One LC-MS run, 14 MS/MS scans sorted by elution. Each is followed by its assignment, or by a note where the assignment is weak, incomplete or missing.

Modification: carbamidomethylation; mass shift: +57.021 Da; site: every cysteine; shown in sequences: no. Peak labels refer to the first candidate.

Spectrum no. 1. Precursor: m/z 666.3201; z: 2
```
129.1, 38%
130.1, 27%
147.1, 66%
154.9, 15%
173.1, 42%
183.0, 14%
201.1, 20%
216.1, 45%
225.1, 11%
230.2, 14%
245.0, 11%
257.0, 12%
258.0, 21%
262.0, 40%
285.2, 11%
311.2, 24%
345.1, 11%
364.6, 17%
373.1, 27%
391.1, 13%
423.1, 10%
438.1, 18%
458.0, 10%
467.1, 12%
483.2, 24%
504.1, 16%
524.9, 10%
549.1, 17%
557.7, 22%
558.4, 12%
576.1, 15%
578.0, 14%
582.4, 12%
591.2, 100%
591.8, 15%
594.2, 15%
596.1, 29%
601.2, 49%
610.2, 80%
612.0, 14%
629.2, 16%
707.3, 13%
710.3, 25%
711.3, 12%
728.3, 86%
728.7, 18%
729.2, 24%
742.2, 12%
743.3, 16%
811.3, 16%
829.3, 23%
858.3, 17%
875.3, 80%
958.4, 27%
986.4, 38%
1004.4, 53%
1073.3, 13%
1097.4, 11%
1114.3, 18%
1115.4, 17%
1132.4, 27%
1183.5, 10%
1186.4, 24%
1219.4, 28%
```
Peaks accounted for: 147.1 = y1 +K | 262.0 = y2 +D | 504.1 = y4 +EI | 601.2 = y5 +P | 1115.4 = y9 | 558.4 = y9(2+) | 216.1 = b2 +QS | 129.1 = y1-H2O | 245.0 = y2-NH3 | 1097.4 = y9-H2O | 285.2 = a3
Proposed peptide: QSPECKPEIDK with an M+1 precursor, 95%

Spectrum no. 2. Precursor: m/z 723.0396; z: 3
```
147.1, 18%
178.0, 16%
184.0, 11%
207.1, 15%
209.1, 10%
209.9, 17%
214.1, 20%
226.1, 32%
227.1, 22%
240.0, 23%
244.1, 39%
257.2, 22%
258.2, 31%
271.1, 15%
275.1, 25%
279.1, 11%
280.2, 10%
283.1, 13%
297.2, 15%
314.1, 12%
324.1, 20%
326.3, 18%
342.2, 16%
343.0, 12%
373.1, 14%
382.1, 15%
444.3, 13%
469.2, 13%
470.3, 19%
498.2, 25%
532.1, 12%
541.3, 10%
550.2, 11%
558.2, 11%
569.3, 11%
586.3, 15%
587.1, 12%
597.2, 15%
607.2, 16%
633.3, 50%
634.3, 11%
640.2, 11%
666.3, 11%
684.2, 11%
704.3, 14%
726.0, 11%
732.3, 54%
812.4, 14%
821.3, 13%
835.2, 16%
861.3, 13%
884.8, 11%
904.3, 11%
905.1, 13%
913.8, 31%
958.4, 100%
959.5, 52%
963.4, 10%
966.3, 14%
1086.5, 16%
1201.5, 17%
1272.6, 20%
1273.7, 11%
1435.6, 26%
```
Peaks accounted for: 147.1 = y1 +K | 275.1 = y2 +Q | 633.3 = y5 +TQE | 861.3 = y7 +EV | 958.4 = y8 +P | 1086.5 = y9 +K | 1201.5 = y10 +D | 1272.6 = y11 +A | 835.2 = y14(2+) +SFY | 884.8 = y15(2+) +V | 913.8 = y16(2+) +G | 963.4 = y17(2+) +V | 342.2 = b3 +KNV | 498.2 = b5 +GV | 966.3 = b9 | 541.3 = b10(2+) +D | 226.1 = b2-NH3 | 324.1 = b3-H2O | 382.1 = b4-NH3 | 314.1 = a3 | 704.3 = a7 | 532.1 = y4 or b10-H2O(2+) | 732.3 = y6 or b7 | 1435.6 = y12 or b13 | 634.3 = y5 M+1 | 959.5 = y8 M+1 | 1273.7 = y11 M+1
Proposed peptide: KNVGVSFYADKPEVTQEQK, 99%

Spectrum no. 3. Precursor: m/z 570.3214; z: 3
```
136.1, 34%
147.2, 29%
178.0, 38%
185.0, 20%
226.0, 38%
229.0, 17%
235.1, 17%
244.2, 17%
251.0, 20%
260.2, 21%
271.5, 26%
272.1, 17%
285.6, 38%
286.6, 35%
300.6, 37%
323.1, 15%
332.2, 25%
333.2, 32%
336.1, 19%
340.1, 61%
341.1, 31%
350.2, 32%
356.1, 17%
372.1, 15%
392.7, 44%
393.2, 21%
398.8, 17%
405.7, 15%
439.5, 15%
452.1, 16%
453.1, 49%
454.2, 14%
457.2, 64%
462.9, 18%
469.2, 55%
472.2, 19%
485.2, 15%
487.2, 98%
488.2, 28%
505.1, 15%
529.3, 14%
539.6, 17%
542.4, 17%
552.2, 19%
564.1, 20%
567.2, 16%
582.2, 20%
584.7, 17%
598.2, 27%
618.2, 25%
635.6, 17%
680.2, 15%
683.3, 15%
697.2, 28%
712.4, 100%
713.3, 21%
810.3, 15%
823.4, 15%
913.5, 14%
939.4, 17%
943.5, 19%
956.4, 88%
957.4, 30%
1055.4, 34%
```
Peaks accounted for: 147.2 = y1 +K | 260.2 = y2 +I | 485.2 = y4 +PK | 542.4 = y5 +G | 300.6 = y8(3+) +NLE | 564.1 = y10(2+) +DL | 272.1 = b3 +ISA | 584.7 = b11(2+) | 244.2 = a3
Proposed peptide: ISAPDVDLNLEGPKIK, 65%

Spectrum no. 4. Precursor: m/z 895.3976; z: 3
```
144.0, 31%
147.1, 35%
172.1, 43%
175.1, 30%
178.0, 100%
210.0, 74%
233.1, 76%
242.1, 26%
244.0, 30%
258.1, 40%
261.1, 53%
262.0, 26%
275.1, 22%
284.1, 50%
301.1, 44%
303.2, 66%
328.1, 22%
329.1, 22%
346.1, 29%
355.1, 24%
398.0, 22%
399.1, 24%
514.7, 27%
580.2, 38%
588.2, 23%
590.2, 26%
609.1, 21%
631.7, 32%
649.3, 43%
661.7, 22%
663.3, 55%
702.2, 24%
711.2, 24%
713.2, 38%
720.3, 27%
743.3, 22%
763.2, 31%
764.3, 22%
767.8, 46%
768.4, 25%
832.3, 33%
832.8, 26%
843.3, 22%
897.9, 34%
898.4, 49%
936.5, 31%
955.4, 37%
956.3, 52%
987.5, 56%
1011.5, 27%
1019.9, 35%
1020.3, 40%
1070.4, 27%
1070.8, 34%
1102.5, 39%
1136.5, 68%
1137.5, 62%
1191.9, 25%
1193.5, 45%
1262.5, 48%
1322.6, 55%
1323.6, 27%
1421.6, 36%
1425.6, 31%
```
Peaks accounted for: 147.1 = y1 +K | 275.1 = y2 +Q | 580.2 = y5 +GTF | 936.5 = y9 | 1193.5 = y11 +TR | 1322.6 = y12 +E | 661.7 = y12(2+) | 1421.6 = y13 +V | 711.2 = y13(2+) | 767.8 = y14(2+) +L | 832.3 = y15(2+) +E | 898.4 = y16(2+) +M | 955.4 = y17(2+) +D | 1019.9 = y18(2+) +E | 1070.8 = y19(2+) +T | 1191.9 = y21(2+) +DQ | 172.1 = b2 +NG | 301.1 = b3 +E | 1262.5 = b11 | 398.0 = b4-H2O | 399.1 = b4-NH3 | 144.0 = a2 | 1323.6 = y12 M+1
Proposed peptide: NGEDQTEDMELVETRPSGDGTFQK with an M+1 precursor, 99%

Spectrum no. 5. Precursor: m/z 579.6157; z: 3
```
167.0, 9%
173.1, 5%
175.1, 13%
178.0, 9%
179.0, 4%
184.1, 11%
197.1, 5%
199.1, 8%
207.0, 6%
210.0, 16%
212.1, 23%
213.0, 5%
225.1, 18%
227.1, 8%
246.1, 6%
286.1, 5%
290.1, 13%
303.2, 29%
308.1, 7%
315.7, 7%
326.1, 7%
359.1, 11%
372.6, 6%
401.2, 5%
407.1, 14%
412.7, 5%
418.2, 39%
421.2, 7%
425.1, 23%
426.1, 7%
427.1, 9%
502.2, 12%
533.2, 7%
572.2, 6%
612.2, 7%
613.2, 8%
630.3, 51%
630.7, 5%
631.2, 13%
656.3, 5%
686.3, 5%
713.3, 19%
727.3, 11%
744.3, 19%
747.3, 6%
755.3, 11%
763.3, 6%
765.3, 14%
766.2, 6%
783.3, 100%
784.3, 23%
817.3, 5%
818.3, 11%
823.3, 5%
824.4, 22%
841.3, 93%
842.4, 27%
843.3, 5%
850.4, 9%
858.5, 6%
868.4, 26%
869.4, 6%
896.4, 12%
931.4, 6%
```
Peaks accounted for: 303.2 = y2 +RK | 418.2 = y3 +D | 533.2 = y4 +D | 630.3 = y5 +P | 315.7 = y5(2+) | 744.3 = y6 +N | 841.3 = y7 +P | 421.2 = y7(2+) | 225.1 = b2 +HS | 326.1 = b3 +T | 425.1 = b4 +V | 572.2 = b5 +F | 783.3 = b7 +D(-18.01)N | 896.4 = b8 +L | 286.1 = y2-NH3 | 401.2 = y3-NH3 | 612.2 = y5-H2O | 613.2 = y5-NH3 | 727.3 = y6-NH3 | 823.3 = y7-H2O | 824.4 = y7-NH3 | 207.0 = b2-H2O | 308.1 = b3-H2O | 407.1 = b4-H2O | 765.3 = b7-H2O | 197.1 = a2 | 426.1 = b4 M+1 | 766.2 = b7-H2O M+1 | 784.3 = b7 M+1 | 842.4 = y7 M+1
Proposed peptide: HSTVFD(-18.01)NLPNPDDRK, 85%

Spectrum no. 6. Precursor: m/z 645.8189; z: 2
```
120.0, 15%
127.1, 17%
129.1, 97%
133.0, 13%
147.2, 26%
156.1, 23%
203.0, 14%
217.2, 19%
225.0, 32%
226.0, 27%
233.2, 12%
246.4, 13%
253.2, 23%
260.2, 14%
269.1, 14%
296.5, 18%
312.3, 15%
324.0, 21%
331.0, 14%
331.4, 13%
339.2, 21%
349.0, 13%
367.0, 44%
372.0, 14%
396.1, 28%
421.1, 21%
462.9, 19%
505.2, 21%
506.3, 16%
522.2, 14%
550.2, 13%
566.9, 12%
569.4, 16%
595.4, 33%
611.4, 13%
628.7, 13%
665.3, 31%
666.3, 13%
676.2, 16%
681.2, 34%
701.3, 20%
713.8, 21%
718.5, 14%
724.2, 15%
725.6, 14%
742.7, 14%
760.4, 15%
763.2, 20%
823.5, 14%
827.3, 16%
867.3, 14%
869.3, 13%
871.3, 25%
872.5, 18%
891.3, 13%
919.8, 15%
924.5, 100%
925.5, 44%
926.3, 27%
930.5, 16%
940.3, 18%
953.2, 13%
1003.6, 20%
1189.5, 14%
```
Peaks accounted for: 147.2 = y1 +K | 260.2 = y2 +I | 827.3 = y6 | 924.5 = y7 +P | 462.9 = y7(2+) | 367.0 = b3 +(+43.01)-ADH | 724.2 = b6 +PFL | 871.3 = b7 +F | 129.1 = y1-H2O | 550.2 = y4-NH3 | 349.0 = b3-H2O | 339.2 = a3 | 120.0 = immonium F | 925.5 = y7 M+1
Proposed peptide: (+43.01)-ADHPFLFCIK, 85%

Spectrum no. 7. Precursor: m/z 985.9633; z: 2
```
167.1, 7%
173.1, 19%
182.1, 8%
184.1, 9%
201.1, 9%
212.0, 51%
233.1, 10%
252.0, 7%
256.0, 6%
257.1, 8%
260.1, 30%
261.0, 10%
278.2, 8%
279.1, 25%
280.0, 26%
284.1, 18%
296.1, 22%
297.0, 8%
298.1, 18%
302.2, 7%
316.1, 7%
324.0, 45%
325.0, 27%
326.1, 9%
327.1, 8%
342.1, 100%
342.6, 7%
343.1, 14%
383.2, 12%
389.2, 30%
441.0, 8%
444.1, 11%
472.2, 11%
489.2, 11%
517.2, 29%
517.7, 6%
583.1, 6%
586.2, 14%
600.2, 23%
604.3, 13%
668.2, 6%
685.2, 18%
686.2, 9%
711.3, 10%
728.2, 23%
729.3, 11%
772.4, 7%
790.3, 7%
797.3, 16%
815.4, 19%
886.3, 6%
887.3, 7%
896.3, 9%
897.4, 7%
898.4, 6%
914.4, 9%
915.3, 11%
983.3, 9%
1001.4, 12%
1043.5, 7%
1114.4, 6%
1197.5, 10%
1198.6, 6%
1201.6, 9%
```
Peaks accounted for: 182.1 = y1 +Y | 342.1 = y2 +C | 441.0 = y3 +V | 316.1 = b3 +DSL | 915.3 = b8 | 1043.5 = b9 +Q | 324.0 = y2-H2O | 298.1 = b3-H2O
Proposed peptide: DSLPNPYQQSVSLTVCY, 90%

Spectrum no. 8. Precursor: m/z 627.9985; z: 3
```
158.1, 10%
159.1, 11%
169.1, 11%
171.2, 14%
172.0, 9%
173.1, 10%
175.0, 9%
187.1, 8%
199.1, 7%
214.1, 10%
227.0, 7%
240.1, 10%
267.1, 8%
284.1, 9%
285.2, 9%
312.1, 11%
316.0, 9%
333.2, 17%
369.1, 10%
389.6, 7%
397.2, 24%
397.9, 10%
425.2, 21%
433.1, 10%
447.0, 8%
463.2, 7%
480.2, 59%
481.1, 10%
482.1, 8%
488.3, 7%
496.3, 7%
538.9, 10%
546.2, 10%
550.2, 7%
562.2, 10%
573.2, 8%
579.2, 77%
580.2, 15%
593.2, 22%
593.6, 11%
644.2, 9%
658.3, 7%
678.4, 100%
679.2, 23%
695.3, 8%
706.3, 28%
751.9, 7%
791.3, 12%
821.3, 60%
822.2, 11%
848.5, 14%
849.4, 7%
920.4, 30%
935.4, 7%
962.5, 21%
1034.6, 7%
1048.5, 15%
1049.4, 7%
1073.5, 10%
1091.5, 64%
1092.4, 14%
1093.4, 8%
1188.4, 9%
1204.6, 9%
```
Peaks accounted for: 175.0 = y1 +R | 333.2 = y3 +GT | 480.2 = y4 +F | 579.2 = y5 +V | 678.4 = y6 +V | 791.3 = y7 +I | 848.5 = y8 +G | 425.2 = y8(2+) | 962.5 = y9 +N | 695.3 = y13(2+) | 397.2 = b3 +(+43.01)-SEH | 199.1 = b3(2+) | 593.2 = b5 +PV | 706.3 = b6 +I | 821.3 = b7 +D | 920.4 = b8 +V | 1034.6 = b9 +N | 1091.5 = b10 +G | 546.2 = b10(2+) | 1204.6 = b11 +I | 158.1 = y1-NH3 | 463.2 = y4-NH3 | 369.1 = a3 | 481.1 = y4 M+1 | 580.2 = y5 M+1 | 679.2 = y6 M+1 | 822.2 = b7 M+1 | 849.4 = y8 M+1 | 1092.4 = b10 M+1
Proposed peptide: (+43.01)-SEHPVIDVNGIVVFGTR, 65%

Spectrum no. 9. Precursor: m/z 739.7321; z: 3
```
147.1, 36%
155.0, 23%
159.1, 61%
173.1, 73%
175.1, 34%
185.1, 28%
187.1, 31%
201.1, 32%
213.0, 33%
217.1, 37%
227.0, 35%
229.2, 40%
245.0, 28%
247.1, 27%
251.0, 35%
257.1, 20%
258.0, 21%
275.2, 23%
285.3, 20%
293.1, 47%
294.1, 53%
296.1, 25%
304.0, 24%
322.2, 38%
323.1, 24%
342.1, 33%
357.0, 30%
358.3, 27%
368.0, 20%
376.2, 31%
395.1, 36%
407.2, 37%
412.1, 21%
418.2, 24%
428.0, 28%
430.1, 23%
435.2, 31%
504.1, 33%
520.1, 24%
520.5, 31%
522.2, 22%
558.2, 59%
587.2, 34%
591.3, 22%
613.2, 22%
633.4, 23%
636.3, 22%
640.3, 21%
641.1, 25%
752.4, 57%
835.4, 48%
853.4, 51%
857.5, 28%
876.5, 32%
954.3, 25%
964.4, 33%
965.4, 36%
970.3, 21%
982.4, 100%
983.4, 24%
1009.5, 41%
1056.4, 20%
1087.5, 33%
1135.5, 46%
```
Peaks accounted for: 147.1 = y1 +K | 294.1 = y2 +F | 407.2 = y3 +L | 520.5 = y4 +L | 633.4 = y5 +I | 876.5 = y7 +QD | 1135.5 = y10 +STA | 251.0 = b2 +HL | 322.2 = b3 +A | 435.2 = b4 +L | 522.2 = b5 +S | 752.4 = b7 +TE | 853.4 = b8 +T | 982.4 = b9 +E | 835.4 = b8-H2O | 964.4 = b9-H2O
Proposed peptide: HLALSTETEVSTAQDILLFK with an M+1 precursor, 99%

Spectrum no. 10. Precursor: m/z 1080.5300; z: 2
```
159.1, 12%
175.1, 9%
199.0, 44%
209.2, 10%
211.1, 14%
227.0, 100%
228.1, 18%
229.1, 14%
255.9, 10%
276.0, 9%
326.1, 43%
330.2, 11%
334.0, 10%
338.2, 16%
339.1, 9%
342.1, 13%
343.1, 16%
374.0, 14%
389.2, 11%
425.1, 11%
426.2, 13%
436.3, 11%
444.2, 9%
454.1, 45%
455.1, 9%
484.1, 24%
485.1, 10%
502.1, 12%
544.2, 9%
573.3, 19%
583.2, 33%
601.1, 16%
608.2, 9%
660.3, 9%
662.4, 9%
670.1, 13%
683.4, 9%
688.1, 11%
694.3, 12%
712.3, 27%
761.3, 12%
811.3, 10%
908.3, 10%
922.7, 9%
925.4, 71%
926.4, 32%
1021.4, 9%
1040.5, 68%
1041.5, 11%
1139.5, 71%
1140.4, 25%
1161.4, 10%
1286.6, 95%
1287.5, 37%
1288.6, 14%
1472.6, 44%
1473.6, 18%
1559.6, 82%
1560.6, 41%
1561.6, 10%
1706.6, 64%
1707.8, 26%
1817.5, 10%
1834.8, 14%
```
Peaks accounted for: 175.1 = y1 +R | 484.1 = y4 +HTA | 583.2 = y5 +V | 712.3 = y6 +E | 811.3 = y7 +V | 925.4 = y8 +N | 1040.5 = y9 +D | 1139.5 = y10 +V | 1286.6 = y11 +F | 1472.6 = y12 +W | 1559.6 = y13 +S | 1706.6 = y14 +F | 1834.8 = y15 +Q | 227.0 = b2 +PE | 326.1 = b3 +V | 454.1 = b4 +Q | 601.1 = b5 +F | 688.1 = b6 +S | 1021.4 = b8 +WF | 694.3 = y6-H2O | 908.3 = y8-NH3 | 436.3 = b4-H2O | 670.1 = b6-H2O | 199.0 = a2 | 426.2 = a4 | 573.3 = a5 | 660.3 = a6 | 159.1 = immonium W | 455.1 = b4 M+1 | 485.1 = y4 M+1 | 926.4 = y8 M+1 | 1041.5 = y9 M+1 | 1140.4 = y10 M+1 | 1287.5 = y11 M+1 | 1473.6 = y12 M+1 | 1560.6 = y13 M+1 | 1707.8 = y14 M+1
Proposed peptide: PEVQFSWFVDNVEVHTAR, 99%

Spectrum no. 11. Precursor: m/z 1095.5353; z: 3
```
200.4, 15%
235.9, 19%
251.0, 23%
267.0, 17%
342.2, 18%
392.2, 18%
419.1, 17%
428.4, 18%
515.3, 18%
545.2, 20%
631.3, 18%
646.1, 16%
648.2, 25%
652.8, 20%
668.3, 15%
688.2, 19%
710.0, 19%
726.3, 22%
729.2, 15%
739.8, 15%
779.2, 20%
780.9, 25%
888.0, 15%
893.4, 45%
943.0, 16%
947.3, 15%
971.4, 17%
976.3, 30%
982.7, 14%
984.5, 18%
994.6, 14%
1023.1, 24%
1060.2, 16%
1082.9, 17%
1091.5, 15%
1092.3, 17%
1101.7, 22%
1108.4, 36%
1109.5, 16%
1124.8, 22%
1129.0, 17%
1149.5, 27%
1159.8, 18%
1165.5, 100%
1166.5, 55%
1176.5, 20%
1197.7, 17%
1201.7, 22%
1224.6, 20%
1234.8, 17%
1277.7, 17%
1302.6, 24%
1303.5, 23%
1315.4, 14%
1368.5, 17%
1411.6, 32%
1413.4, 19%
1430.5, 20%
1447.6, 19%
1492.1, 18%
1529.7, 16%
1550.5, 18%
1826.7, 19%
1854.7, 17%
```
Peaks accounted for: 392.2 = y3 +CGR | 893.4 = y8 | 1108.4 = y10 +NT | 1165.5 = y11 +G | 1302.6 = y12 +H | 515.3 = y14(3+) +IQ | 1176.5 = y20(2+) | 668.3 = b12(2+) | 1447.6 = b13 +L | 1854.7 = b16 +FFI | 1091.5 = y10-NH3 | 726.3 = b19(3+) or y19-H2O(3+) | 976.3 = y17(2+) or y9-H2O | 1109.5 = y10 M+1 | 1166.5 = y11 M+1 | 1303.5 = y12 M+1
Proposed peptide: SAGPQFCADRPFLFFIQHGNTGAILFCGR, 90%

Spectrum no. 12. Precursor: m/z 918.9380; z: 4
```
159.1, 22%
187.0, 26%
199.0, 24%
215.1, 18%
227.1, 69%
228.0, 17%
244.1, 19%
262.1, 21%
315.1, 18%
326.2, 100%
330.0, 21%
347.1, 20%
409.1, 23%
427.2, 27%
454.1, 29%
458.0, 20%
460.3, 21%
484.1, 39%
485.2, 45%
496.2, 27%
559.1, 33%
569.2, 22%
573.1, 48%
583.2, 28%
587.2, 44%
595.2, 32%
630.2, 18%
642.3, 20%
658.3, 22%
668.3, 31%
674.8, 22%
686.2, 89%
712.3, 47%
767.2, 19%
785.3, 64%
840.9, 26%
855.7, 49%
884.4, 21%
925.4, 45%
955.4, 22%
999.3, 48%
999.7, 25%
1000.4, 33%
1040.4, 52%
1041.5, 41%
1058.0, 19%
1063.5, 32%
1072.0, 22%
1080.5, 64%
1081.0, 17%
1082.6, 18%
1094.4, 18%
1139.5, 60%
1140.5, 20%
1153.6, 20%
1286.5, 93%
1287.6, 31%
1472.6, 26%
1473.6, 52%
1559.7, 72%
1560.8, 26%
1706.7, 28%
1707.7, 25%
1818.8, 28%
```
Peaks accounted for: 347.1 = y3 +TAR | 484.1 = y4 +H | 583.2 = y5 +V | 712.3 = y6 +E | 925.4 = y8 +NV | 1040.4 = y9 +D | 1139.5 = y10 +V | 1286.5 = y11 +F | 1472.6 = y12 +W | 1559.7 = y13 +S | 1706.7 = y14 +F | 1080.5 = y18(2+) | 227.1 = b2 +PE | 326.2 = b3 +V | 427.2 = b4 +T | 587.2 = b5 +C | 686.2 = b6 +V | 785.3 = b7 +V | 884.4 = b8 +V | 999.3 = b9 +D | 642.3 = b12(2+) +VGQ | 1058.0 = b19(2+) | 409.1 = b4-H2O | 569.2 = b5-H2O | 668.3 = b6-H2O | 767.2 = b7-H2O | 199.0 = a2 | 658.3 = a6 | 1072.0 = y18-NH3(2+) or y18-H2O(2+) | 159.1 = immonium W | 1041.5 = y9 M+1 | 1140.5 = y10 M+1 | 1287.6 = y11 M+1 | 1560.8 = y13 M+1 | 1707.7 = y14 M+1
Proposed peptide: PEVTCVVVDVGQDDPEVQFSWFVDNVEVHTAR, 99%

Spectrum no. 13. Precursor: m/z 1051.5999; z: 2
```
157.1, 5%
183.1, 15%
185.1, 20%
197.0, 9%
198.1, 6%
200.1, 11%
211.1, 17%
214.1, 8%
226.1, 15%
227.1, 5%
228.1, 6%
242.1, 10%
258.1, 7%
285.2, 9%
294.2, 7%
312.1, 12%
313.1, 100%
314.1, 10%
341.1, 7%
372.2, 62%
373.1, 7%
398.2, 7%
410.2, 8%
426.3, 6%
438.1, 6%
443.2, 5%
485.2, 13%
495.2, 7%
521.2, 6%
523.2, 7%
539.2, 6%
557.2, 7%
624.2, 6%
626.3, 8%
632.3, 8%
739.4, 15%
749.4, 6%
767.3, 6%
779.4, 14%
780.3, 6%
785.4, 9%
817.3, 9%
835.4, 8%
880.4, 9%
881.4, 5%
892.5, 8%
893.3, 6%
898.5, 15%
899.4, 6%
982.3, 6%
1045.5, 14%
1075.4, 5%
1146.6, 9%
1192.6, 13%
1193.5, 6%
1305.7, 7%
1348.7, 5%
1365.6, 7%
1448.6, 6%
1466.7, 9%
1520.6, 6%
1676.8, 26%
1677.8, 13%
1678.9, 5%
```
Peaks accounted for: 372.2 = y3 +PQK | 485.2 = y4 +L | 632.3 = y5 +F | 779.4 = y6 +F | 892.5 = y7 +I | 1365.6 = y12 | 1466.7 = y13 +T | 1676.8 = y15 +PL | 185.1 = b2 +IA | 313.1 = b3 +Q | 426.3 = b4 +L | 523.2 = b5 +P | 258.1 = y2-NH3 | 1348.7 = y12-NH3 | 1192.6 = b12-H2O | 1305.7 = b13-H2O | 157.1 = a2 | 285.2 = a3 | 398.2 = a4 | 495.2 = a5 | 373.1 = y3 M+1 | 780.3 = y6 M+1 | 893.3 = y7 M+1 | 1677.8 = y15 M+1
Proposed peptide: IAQLPLTGS(+27.99)TSIIFFLPQK, 45% or IAQLPLTGSTS(+27.99)IIFFLPQK, 25% or IAQLPLTGST(+27.99)SIIFFLPQK, 15%

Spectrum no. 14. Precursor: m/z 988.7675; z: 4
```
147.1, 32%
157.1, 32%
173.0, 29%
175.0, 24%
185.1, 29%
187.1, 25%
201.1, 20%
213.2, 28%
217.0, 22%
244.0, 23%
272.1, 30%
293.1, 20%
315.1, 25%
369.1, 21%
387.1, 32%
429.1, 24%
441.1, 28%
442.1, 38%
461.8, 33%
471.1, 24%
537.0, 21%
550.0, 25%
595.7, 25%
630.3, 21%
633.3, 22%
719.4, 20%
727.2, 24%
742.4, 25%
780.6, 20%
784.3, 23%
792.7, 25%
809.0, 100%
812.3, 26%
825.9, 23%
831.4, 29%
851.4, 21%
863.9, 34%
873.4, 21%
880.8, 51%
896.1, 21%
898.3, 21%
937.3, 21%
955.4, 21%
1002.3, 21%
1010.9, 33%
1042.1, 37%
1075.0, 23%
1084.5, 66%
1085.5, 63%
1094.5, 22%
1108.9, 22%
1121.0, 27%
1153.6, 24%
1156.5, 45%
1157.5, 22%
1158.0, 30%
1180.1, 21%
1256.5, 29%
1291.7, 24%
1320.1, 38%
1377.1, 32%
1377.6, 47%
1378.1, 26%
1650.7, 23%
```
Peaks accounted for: nothing assigned
Proposed peptide: none found

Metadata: Protein digestion was performed with trypsin. The fragmentation method was HCD. Fragment m/z values are accurate only to about 0.5.